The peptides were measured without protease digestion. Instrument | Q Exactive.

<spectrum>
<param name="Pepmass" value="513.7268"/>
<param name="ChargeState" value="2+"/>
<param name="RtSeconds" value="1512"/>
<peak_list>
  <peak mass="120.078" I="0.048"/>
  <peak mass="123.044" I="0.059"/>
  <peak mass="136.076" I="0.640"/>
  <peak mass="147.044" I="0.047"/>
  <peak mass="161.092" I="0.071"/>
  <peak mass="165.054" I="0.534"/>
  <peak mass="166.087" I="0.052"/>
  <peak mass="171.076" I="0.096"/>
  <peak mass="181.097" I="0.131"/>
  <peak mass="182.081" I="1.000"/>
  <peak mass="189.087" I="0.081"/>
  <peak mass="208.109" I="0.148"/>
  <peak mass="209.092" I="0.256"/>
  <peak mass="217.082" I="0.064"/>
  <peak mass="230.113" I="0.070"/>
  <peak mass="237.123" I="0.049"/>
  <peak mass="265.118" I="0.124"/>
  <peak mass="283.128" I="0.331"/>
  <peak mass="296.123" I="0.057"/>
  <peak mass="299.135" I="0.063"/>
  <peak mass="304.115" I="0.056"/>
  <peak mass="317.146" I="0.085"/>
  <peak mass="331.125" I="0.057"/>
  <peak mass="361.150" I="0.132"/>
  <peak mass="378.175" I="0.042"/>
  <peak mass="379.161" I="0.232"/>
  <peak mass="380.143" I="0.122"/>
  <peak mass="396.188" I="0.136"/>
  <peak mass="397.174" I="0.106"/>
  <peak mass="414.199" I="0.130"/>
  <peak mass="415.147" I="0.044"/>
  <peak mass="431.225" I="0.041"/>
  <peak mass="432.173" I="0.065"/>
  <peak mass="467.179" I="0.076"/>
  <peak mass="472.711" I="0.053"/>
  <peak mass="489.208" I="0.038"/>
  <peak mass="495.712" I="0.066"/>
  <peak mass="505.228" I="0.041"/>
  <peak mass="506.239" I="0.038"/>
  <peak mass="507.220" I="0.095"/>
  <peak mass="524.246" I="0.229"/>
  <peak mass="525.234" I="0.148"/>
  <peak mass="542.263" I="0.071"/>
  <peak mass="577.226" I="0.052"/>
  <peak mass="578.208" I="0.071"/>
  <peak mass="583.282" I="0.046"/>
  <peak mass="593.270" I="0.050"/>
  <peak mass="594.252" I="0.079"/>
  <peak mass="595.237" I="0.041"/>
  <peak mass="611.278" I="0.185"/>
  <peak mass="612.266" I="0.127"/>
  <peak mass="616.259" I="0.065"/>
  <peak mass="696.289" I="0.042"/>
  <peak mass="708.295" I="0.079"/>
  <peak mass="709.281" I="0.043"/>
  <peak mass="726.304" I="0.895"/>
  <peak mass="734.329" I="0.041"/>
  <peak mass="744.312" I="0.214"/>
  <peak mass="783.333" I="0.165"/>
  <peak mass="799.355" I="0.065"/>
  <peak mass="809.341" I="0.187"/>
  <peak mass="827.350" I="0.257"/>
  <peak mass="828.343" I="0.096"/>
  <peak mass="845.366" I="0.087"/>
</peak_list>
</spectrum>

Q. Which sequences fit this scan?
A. {"QPSTQSDTY": "confident"}

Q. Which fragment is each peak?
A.
* 182.081 = y1
* 283.128 = y2
* 414.199 = b4
* 542.263 = b5
* 744.312 = b7
* 845.366 = b8
* 265.118 = y2-H2O
* 380.143 = y3-H2O
* 467.179 = y4-H2O
* 595.237 = y5-H2O
* 696.289 = y6-H2O
* 208.109 = b2-H2O
* 209.092 = b2-NH3
* 296.123 = b3-NH3
* 396.188 = b4-H2O
* 397.174 = b4-NH3
* 524.246 = b5-H2O
* 525.234 = b5-NH3
* 611.278 = b6-H2O
* 612.266 = b6-NH3
* 726.304 = b7-H2O
* 827.350 = b8-H2O
* 828.343 = b8-NH3
* 161.092 = internal-ST-CO
* 171.076 = internal-ST-H2O
* 189.087 = internal-ST
* 217.082 = internal-DT
* 230.113 = internal-TQ
* 299.135 = internal-STQ-H2O
* 304.115 = internal-SDT
* 317.146 = internal-STQ
* 331.125 = internal-QSD
* 432.173 = internal-TQSD
* 616.259 = internal-PSTQSD
* 136.076 = immonium Y